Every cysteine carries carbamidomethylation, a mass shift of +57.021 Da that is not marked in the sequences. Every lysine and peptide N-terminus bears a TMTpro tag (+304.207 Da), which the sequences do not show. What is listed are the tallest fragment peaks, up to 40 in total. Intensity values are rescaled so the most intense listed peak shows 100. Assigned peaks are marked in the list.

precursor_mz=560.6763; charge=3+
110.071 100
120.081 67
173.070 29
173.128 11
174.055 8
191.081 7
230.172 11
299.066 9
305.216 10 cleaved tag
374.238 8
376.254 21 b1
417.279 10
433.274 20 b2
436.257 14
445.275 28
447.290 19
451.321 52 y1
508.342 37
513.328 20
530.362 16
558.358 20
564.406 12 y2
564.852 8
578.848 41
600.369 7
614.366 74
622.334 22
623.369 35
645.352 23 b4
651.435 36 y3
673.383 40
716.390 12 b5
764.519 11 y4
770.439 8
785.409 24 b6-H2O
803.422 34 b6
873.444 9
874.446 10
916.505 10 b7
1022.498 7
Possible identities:
  AGPN(+0.98)ASIISLK (very high, 98%)
Molecular formula: C63[13C]14H132N14[15N]4O22
Mass error: -2.6 ppm
Bond coverage: 9 of 10
Protein: RNA cytidine acetyltransferase (NAT10, Q9H0A0)
Residues: 979-989
Residues the ladder does not order: P3-N4

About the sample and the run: Origin (species): Homo sapiens. Sample conditions: material: cells. Protease: trypsin. Acquired with HCD fragmentation.